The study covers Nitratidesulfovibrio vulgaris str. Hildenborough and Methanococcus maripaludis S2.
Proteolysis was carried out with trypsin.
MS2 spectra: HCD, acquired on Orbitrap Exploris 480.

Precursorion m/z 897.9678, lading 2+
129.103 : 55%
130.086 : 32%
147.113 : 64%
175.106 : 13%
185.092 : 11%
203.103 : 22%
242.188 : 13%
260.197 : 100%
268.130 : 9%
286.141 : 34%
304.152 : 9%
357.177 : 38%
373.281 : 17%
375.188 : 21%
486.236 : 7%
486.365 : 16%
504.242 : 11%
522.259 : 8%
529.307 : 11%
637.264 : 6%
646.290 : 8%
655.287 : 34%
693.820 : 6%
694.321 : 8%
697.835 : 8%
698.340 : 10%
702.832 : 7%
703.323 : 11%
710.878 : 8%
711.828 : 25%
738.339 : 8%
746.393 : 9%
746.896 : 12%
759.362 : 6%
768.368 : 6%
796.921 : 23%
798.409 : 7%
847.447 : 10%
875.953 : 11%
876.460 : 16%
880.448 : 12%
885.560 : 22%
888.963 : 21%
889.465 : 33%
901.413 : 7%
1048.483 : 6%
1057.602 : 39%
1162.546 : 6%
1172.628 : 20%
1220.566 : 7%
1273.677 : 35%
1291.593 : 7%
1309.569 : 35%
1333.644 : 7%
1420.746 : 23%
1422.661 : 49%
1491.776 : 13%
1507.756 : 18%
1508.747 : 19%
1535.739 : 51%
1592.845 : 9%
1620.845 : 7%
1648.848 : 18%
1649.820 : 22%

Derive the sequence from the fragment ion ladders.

With m/z 897.9678 and charge 2+, the precursor has a neutral mass of 1793.921 Da.

y ions in order from the C-terminus, measured from water plus a proton (19.018):
y1 147.113: +128.095 = K
y2 260.197: +113.084 = L/I
y3 373.281: +113.084 = L/I
y4 486.365: +113.084 = L/I
y? 885.560: +399.195 = an unresolved gap
y? 1057.602: +172.042 = a gap that fits D + G (order open)
y? 1172.628: +115.026 = D
y? 1273.677: +101.049 = T
y? 1420.746: +147.069 = F
y? 1491.776: +71.030 = A
Between the last y ion and the whole peptide (MH+): 303.15 = a gap that fits F + R, or M(+15.99) + R (order open)

Start at 1.007 (a proton) and follow the b series from the N-terminus:
b2 203.103: +202.096 = a gap that fits A + M, or C + V, or T + T (order open)
b3 304.152: +101.049 = T
b4 375.188: +71.036 = A
b5 522.259: +147.071 = F
b7 738.339: +216.080 = a gap that fits C + L/I, or D + T, or E + S (order open)
b? 1309.569: +571.230 = an unresolved gap
b? 1422.661: +113.092 = L/I
b? 1535.739: +113.078 = L/I
Going from the last b ion to the whole peptide (MH+ minus water): 241.18 = a gap that fits K + L/I (order open)

These steps get as far as <gap 202.096>TAFTD<gap 172.042><gap 399.195>LLLK, leaving the gaps open. Leu and Ile weigh the same, so both are written L.

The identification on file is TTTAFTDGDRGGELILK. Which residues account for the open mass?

202.096: TT, 202.095 by calculation
172.042: GD, 172.048 by calculation
399.195: RGGE, 399.187 by calculation
The whole peptide comes to 1793.916 Da, against 1793.921 measured.

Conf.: 0.99
Fragment annotation: 129.103 -> y1-H2O, 130.086 -> y1-NH3, 147.113 -> y1, 175.106 -> a2, 185.092 -> b2-H2O, 203.103 -> b2, 242.188 -> y2-H2O, 260.197 -> y2, 286.141 -> b3-H2O, 304.152 -> b3, 357.177 -> b4-H2O, 373.281 -> y3, 375.188 -> b4, 486.365 -> y4, 504.242 -> b5-H2O, 522.259 -> b5, 529.307 -> y10++, 646.290 -> b13-H2O++, 655.287 -> b13++, 702.832 -> b14-H2O++, 703.323 -> b14-NH3++, 710.878 -> y13++, 711.828 -> b14++, 738.339 -> b7, 746.393 -> y14++, 746.896 -> y14++ 13C, 759.362 -> b15-H2O++, 768.368 -> b15++, 796.921 -> y15++, 847.447 -> y16++, 885.560 -> y8, 888.963 -> precursor-H2O++, 889.465 -> precursor-NH3++, 1048.483 -> b10-H2O, 1057.602 -> y10, 1172.628 -> y11, 1273.677 -> y12, 1309.569 -> b13, 1420.746 -> y13, 1422.661 -> b14, 1491.776 -> y14, 1535.739 -> b15, 1592.845 -> y15